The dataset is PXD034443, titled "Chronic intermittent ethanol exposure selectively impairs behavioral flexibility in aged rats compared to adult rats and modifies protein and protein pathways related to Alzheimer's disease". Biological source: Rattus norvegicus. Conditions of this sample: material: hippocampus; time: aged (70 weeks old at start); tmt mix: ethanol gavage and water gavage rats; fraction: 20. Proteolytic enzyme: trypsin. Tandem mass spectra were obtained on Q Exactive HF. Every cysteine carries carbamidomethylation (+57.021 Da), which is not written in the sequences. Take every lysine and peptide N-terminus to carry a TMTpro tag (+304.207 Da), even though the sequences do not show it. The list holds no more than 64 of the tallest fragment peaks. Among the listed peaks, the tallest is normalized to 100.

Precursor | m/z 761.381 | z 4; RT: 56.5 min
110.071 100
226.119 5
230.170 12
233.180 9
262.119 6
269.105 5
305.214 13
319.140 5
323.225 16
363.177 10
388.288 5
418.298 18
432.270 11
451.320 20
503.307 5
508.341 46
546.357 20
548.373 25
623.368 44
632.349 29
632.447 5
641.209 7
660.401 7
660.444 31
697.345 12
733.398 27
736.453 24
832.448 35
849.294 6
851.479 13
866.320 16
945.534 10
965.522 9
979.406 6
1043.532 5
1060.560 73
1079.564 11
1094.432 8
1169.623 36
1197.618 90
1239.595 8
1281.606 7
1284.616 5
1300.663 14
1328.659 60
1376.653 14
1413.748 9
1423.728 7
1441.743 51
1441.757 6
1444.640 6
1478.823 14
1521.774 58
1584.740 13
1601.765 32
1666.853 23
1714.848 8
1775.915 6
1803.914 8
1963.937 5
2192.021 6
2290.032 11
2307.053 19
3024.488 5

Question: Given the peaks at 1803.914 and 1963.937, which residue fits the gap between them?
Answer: A residue mass of 160.031, that of cysteine (C) with carbamidomethylation, matches the observed gap of 160.023.

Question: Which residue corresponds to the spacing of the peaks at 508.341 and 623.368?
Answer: The gap equals 115.027 and corresponds to aspartate (D), which has a residue mass of 115.027.

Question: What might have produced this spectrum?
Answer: LQNGDLDHMIPQHCNNDLDGK
Probability correct: 99%
Other possibilities: none

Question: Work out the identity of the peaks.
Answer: 110.071 imm. H, 226.119 int(PQ), 269.105 int(HM), 305.214 cleaved tag, 363.177 int(PQH), 418.298 b1, 451.320 y1, 508.341 y2, 546.357 b2, 623.368 y3, 660.401 b3, 736.453 y4, 832.448 b5, 851.479 y5, 945.534 b6, 965.522 y6, 1043.532 b7-NH3, 1060.560 b7, 1079.564 y7, 1169.623 a8, 1197.618 b8, 1239.595 y8, 1300.663 a9, 1328.659 b9, 1376.653 y9, 1413.748 a10, 1423.728 b10-H2O, 1441.743 b10, 1521.774 b11-NH3, 1584.740 y11-NH3, 1601.765 y11, 1666.853 b12, 1714.848 y12, 1775.915 a13, 1803.914 b13, 1963.937 b14, 2192.021 b16, 2290.032 b17-NH3, 2307.053 b17

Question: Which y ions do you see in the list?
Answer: y1, y2, y3, y4, y5, y6, y7, y8, y9, y11 and y12.

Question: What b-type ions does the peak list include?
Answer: b1, b2, b3, b5, b6, b7, b8, b9, b10, b12, b13, b14, b16 and b17.

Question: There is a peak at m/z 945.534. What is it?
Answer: At m/z 945.534 the ion is b6, which denotes the first 6 residues (LQNGDL), charge 1+.

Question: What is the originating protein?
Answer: Metal cation symporter ZIP14 (Slc39a14, A0A8I6ABU1), residues 275 to 295.